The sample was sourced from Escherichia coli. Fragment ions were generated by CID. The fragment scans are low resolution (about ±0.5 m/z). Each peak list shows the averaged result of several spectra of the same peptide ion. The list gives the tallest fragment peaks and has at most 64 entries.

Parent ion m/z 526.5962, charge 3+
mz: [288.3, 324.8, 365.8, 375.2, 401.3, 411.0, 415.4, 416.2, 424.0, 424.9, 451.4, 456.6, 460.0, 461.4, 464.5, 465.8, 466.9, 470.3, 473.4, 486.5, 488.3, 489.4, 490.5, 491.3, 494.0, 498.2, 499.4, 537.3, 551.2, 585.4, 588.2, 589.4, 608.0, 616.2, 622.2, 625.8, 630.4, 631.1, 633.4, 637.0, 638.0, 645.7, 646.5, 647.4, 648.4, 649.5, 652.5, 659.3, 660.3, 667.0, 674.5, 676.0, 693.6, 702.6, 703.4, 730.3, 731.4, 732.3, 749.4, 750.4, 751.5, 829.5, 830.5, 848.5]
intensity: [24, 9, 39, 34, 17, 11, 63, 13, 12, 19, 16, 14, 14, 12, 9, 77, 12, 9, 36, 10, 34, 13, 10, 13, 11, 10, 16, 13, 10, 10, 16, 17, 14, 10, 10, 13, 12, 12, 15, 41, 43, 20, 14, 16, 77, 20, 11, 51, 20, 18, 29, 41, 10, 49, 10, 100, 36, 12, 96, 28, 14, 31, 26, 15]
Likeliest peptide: HYDTAAAVTC(+57.02)SILR (confident)
Modifications: carbamidomethylation on C10
Elemental formula: C67H108N20O22S
Share of listed intensity explained: 61%
Bonds covered: 9 of 13
Source protein: 5'/3'-nucleotidase SurE (surE, P0A840)
Protein positions: 130-143
Organism: Escherichia coli
Residues the ladder does not order: H1-A5
Peak labels: [(288.3, "y2"), (365.8, "b7^2"), (375.2, "y6^2"), (401.3, "y3"), (415.4, "b8^2"), (424.9, "y7^2"), (465.8, "b9^2"), (470.3, "y4-H2O"), (488.3, "y4"), (489.4, "y4 isotope"), (588.2, "b5"), (589.4, "b11^2"), (630.4, "y5-H2O or y12-H2O^2"), (637.0, "b12-H2O^2"), (648.4, "y5"), (649.5, "y5 isotope"), (659.3, "b6"), (660.3, "b6 isotope"), (702.6, "b13^2"), (730.3, "b7"), (731.4, "b7 isotope"), (749.4, "y6"), (750.4, "y6 isotope"), (829.5, "b8"), (848.5, "y7")]